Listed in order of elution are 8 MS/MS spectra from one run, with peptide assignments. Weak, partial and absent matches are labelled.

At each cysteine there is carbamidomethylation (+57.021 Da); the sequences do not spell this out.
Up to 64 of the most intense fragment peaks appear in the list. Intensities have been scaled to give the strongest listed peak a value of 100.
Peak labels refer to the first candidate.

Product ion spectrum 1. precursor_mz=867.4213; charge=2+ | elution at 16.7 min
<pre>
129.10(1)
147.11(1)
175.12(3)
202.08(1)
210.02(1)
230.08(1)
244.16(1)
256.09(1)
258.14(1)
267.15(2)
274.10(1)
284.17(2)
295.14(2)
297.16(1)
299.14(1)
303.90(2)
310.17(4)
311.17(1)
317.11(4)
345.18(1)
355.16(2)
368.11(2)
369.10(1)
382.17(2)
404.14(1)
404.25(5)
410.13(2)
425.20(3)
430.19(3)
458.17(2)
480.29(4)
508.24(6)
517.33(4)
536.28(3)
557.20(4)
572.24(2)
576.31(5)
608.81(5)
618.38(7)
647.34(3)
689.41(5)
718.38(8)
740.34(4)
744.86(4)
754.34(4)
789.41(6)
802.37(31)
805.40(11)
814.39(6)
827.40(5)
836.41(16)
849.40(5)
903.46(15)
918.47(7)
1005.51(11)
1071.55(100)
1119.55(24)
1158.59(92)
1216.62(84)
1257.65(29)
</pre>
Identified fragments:
ion	m/z
y1 +R	175.12
y6	576.31
y7 +A	647.34
y8 +A	718.38
y9 +A	789.41
y10 +N	903.46
y12 +PA	1071.55
y12²⁺	536.28
y13 +S	1158.59
y14 +V	1257.65
b5-H2O	458.17
N(deam)GT-H2O internal	256.09
GTV internal	258.14
N(deam)GT internal	274.10
GTVS internal	345.18
Putative IDs:
  MAN(deam)GTVSPANAAAAASTAR with an M+1 precursor - likely
  MANGTVSPANAAAAASTAR with an M+2 precursor - long shot
Observed mass: 1732.828 Da (M+1 peak)

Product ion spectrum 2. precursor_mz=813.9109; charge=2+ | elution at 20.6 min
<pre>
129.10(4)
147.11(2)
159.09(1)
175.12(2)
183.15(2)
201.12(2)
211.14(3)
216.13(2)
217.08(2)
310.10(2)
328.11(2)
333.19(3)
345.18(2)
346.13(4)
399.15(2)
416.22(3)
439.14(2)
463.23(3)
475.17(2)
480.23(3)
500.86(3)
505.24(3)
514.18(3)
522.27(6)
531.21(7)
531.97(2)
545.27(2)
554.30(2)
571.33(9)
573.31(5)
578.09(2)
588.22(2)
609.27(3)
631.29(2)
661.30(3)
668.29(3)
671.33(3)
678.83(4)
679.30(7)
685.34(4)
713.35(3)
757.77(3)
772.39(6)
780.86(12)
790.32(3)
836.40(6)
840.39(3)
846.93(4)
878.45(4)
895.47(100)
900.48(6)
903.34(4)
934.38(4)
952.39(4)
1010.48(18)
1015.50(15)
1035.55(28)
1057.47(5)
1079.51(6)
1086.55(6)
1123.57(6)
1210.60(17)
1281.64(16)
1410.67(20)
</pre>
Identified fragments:
ion	m/z
y1 +R	175.12
y4 +PYS	522.27
y5 +Y	685.34
y7 +PI	895.47
y8 +D	1010.48
y9 +I	1123.57
y10 +S	1210.60
y11 +A	1281.64
y12 +E	1410.67
b2 +SK	216.13
b3 +E	345.18
y4-NH3	505.24
y5-NH3	668.29
y7-NH3	878.45
b7-H2O	713.35
b10-H2O	1086.55
PI-CO internal	183.15
SI internal	201.12
PI internal	211.14
Putative IDs:
  SKEASIDPIYPYSR with an M+1 precursor - near certain
Molecular formula: C73H112N18O24; Observed mass: 1625.807 Da (M+1 peak); Residues the ladder does not order: S1-K2, P8-I9, P11-S13

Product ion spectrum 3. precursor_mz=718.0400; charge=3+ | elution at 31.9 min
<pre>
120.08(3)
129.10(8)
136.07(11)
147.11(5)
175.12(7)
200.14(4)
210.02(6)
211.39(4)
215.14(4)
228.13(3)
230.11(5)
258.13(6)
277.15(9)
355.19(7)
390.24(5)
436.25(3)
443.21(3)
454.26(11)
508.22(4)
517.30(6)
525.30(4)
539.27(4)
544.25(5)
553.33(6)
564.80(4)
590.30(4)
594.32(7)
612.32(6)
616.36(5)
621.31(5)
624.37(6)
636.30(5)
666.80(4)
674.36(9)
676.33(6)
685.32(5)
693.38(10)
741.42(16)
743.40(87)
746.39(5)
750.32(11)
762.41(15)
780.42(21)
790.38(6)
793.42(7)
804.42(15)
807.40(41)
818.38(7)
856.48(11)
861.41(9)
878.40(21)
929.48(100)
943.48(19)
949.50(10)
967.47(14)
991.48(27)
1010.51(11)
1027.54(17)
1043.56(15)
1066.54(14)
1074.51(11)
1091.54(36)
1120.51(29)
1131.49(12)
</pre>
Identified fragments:
ion	m/z
y1 +K	147.11
y7	807.40
y10 +GNI	1091.54
b4	355.19
b5 +V	454.26
b6 +V	553.33
b7 +A	624.37
y1-H2O	129.10
y6-NH3	676.33
y7-CH4SO	743.40
y8-CH4SO	856.48
y10-CH4SO	1027.54
y10-NH3	1074.51
b9-H2O	780.42
b10-H2O	943.48
PASVVA internal	525.30
immonium Y	136.07
Putative IDs:
  VPASVVASSYVGNINM(ox)NSVVK with an M+1 precursor - very likely
Molecular formula: C93H155N25O31S; Observed mass: 2151.098 Da (M+1 peak); Residues the ladder does not order: V1-S4, S8-V11, G12-I14, N15-V20

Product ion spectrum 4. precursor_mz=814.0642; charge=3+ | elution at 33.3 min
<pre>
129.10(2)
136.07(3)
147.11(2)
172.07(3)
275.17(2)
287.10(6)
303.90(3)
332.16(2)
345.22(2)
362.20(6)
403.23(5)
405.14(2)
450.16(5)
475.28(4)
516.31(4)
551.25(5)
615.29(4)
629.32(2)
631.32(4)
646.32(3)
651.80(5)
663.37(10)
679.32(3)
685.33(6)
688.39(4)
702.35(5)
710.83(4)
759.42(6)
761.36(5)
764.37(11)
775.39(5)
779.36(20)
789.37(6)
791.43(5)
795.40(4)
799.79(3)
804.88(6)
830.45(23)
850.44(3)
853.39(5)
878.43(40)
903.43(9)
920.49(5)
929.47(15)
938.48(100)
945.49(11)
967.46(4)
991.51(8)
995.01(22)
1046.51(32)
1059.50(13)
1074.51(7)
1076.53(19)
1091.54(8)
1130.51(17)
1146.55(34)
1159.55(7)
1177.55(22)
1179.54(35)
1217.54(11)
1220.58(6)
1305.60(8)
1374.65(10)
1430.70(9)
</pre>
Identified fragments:
ion	m/z
y1 +K	147.11
y3 +GA	275.17
y4 +S	362.20
y5 +I	475.28
y7 +NV	688.39
y8 +A	759.42
y10 +DA	945.49
y18²⁺	938.48
y19²⁺ +L	995.01
y20²⁺ +Y	1076.53
b2 +NG	172.07
b3 +D	287.10
b4 +Y	450.16
b22²⁺	1146.55
y1-H2O	129.10
y14-NH3²⁺	679.32
y18-H2O²⁺	929.47
b9-H2O	1046.51
b12-H2O	1374.65
PTRFE internal	631.32
PTRFEA internal	702.35
immonium Y	136.07
Putative IDs:
  NGDYLPTRFEAQTDAANVISGAK with an M+2 precursor - near certain
Molecular formula: C105H164N30O37; Observed mass: 2439.171 Da (M+2 peak); Residues the ladder does not order: N1-G2, P6-T13, D14-A15, N17-V18, G21-A22

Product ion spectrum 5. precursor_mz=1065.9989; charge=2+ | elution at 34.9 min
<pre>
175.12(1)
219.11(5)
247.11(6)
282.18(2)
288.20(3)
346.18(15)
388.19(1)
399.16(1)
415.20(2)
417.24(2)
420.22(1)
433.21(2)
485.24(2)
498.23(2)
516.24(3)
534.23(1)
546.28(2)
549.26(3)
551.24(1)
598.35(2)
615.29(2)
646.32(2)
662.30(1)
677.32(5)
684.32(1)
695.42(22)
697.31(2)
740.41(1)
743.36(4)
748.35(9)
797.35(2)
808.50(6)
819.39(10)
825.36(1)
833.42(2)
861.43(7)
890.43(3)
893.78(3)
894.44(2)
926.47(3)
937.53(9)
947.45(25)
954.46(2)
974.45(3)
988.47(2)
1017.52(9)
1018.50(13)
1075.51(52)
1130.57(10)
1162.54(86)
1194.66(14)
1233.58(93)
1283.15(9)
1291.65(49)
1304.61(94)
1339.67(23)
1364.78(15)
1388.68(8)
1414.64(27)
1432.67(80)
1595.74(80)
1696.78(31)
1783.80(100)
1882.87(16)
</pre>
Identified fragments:
ion	m/z
y1 +R	175.12
y2 +L	288.20
y3 +E	417.24
y4 +E	546.28
y5 +M	677.32
y6 +A	748.35
y7 +A	819.39
y8 +A	890.43
y9 +G	947.45
y10 +A	1018.50
y11 +G	1075.51
y12 +S	1162.54
y13 +A	1233.58
y14 +A	1304.61
y15 +Q	1432.67
y16 +Y	1595.74
y17 +T	1696.78
y18 +S	1783.80
y19 +V	1882.87
b2 +M(ox)V	247.11
b3 +V	346.18
b4 +S	433.21
b3-CH4SO	282.18
b4-H2O	415.20
b5-H2O	516.24
b16-CH4SO	1388.68
a2	219.11
Putative IDs:
  M(ox)VVSTYQAASGAGAAAMEELR with an M+2 precursor - near certain
Molecular formula: C88H145N25O32S2; Observed mass: 2129.983 Da (M+2 peak); Residues the ladder does not order: M1-V2

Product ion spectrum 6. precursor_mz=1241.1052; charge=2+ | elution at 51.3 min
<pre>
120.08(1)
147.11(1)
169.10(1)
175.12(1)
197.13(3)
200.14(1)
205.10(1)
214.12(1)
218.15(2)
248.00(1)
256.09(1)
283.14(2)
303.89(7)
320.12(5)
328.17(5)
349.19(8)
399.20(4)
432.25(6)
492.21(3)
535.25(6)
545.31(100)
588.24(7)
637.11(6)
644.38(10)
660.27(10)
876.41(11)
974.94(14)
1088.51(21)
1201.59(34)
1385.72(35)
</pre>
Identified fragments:
ion	m/z
y1 +K	147.11
y2 +A	218.15
y3 +M	349.19
y5 +PV	545.31
y6 +V	644.38
y10	1088.51
y11 +L	1201.59
y13 +AL	1385.72
b2 +FG	205.10
b3 +D	320.12
b5 +TA	492.21
b7-NH3	660.27
VP internal	197.13
PVM internal	328.17
PVMA internal	399.20
immonium F	120.08
Putative IDs:
  FGDTAANTGM(ox)LALLEDAEVPVMAK with an M+1 precursor - very likely
  FGDTAAN(deam)TGM(ox)LALLEDAEVPVMAK - long shot
Molecular formula: C107H174N26O37S2; Observed mass: 2480.196 Da (M+1 peak); Residues the ladder does not order: F1-G2, T4-A5, A6-L11, A12-L13, E15-E18, P20-V21

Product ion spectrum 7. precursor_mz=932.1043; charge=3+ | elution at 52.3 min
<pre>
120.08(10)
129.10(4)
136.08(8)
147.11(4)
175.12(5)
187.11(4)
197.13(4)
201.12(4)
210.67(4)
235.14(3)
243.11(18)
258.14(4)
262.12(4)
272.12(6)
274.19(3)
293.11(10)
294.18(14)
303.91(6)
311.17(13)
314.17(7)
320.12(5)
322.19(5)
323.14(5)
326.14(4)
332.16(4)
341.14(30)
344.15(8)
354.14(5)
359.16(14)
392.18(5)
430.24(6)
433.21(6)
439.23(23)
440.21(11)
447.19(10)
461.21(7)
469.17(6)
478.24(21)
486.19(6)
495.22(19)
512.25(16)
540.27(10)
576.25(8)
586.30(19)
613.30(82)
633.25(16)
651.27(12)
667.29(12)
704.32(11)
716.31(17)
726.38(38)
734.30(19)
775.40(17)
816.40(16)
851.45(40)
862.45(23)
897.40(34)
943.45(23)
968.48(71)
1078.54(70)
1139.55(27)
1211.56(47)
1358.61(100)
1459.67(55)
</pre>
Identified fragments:
ion	m/z
y1 +K	147.11
y2 +F	294.18
y3 +W(diox)	512.25
y4 +T	613.30
y5 +I	726.38
y7 +NQ	968.48
y9 +NE	1211.56
y10 +F	1358.61
y11 +T	1459.67
b3 +VDG	272.12
b4 +S	359.16
b8	897.40
y1-H2O	129.10
y3-NH3	495.22
y8-H2O²⁺	540.27
b4-H2O	341.14
b5-H2O	440.21
a2	187.11
PV internal	197.13
FN internal	262.12
YE internal	293.11
PVN internal	311.17
TW(diox) internal	320.12
VYE internal	392.18
ITW(diox) internal	433.21
PVNQ internal	439.23
NENQ internal	486.19
immonium F	120.08
immonium Y	136.08
Putative IDs:
  VDGSVYEFPVNQTFNENQITW(diox)FK - very likely
Molecular formula: C128H180N30O41; Precursor mass error: -0.4 ppm; Observed mass: 2793.291 Da; Residues the ladder does not order: V1-G3, V5-F8, P9-Q12, N15-E16, N17-Q18

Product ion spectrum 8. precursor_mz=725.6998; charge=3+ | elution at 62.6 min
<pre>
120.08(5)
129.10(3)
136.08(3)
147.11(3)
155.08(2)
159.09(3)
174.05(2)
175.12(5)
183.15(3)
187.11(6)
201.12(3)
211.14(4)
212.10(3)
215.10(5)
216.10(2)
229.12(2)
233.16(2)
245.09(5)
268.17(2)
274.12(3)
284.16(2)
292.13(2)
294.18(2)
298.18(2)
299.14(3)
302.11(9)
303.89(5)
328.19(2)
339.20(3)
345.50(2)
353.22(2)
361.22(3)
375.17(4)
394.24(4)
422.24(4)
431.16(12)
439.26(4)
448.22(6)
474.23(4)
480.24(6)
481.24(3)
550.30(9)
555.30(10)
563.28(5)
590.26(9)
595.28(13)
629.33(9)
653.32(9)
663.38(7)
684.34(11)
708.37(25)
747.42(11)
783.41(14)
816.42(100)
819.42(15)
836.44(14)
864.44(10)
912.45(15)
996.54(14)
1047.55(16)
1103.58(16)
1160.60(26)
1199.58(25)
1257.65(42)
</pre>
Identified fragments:
ion	m/z
y1 +K	147.11
y3 +WD	448.22
y4 +F	595.28
y5 +I	708.37
y6 +Q	836.44
y9 +GPL	1103.58
y10 +G	1160.60
y11 +P	1257.65
y11²⁺	629.33
b2 +SQ	216.10
b5 +TCL	590.26
y1-H2O	129.10
b3-H2O	299.14
PGG internal	212.10
LPG internal	268.17
LVD internal	328.19
PLQ internal	339.20
TCL internal	375.17
PGGPL internal	422.24
TCLV internal	474.23
PGGPLQ internal	550.30
immonium F	120.08
immonium W	159.09
Putative IDs:
  SQTCLVDLPGGPLQIFWDK with an M+1 precursor - near certain
Molecular formula: C99H152N24O29S; Observed mass: 2174.078 Da (M+1 peak); Residues the ladder does not order: S1-Q2, T3-L5, V6-L8, G11-L13, W17-D18

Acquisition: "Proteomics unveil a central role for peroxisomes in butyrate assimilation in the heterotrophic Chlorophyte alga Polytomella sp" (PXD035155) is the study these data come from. Organism(s): Polytomella sp. SAG 198.80. Protein cleavage by trypsin. Instrument of acquisition: Q Exactive HF.